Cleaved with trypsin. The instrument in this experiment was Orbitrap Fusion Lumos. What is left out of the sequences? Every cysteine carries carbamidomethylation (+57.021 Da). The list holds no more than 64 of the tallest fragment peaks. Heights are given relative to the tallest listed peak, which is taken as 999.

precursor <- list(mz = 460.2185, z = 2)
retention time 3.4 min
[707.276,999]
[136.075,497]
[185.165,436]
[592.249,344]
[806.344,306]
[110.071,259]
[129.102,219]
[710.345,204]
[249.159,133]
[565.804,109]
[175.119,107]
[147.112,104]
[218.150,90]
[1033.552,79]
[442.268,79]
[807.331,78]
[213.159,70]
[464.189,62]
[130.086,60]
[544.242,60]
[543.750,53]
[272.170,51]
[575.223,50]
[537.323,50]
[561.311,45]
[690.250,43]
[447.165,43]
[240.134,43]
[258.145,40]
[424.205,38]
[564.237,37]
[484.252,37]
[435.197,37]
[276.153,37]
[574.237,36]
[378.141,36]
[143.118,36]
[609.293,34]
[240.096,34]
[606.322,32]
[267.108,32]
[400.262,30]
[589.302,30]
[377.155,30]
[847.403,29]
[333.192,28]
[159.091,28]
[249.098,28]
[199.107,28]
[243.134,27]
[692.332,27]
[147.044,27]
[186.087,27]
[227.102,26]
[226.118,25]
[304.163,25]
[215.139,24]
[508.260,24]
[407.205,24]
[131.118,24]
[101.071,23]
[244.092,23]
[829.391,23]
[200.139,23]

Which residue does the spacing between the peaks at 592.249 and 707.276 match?
The gap amounts to 115.027; the matching residue is aspartate (D) at residue mass 115.027.

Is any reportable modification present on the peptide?
Nope.

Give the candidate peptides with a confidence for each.
IVDQCER
Match confidence: secure, 99%

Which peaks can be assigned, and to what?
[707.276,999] y5
[136.075,497] none
[185.165,436] a2
[592.249,344] y4
[806.344,306] y6
[110.071,259] none
[129.102,219] none
[710.345,204] none
[249.159,133] none
[565.804,109] none
[175.119,107] y1
[147.112,104] none
[218.150,90] none
[1033.552,79] none
[442.268,79] none
[807.331,78] none
[213.159,70] b2
[464.189,62] y3
[130.086,60] none
[544.242,60] none
[543.750,53] none
[272.170,51] none
[575.223,50] y4-NH3
[537.323,50] none
[561.311,45] none
[690.250,43] y5-NH3
[447.165,43] y3-NH3
[240.134,43] none
[258.145,40] none
[424.205,38] none
[564.237,37] none
[484.252,37] none
[435.197,37] none
[276.153,37] none
[574.237,36] y4-H2O
[378.141,36] none
[143.118,36] none
[609.293,34] none
[240.096,34] none
[606.322,32] none
[267.108,32] none
[400.262,30] none
[589.302,30] none
[377.155,30] none
[847.403,29] none
[333.192,28] none
[159.091,28] none
[249.098,28] none
[199.107,28] none
[243.134,27] none
[692.332,27] none
[147.044,27] none
[186.087,27] none
[227.102,26] none
[226.118,25] none
[304.163,25] y2
[215.139,24] none
[508.260,24] none
[407.205,24] none
[131.118,24] none
[101.071,23] immonium Q
[244.092,23] internal DQ
[829.391,23] none
[200.139,23] none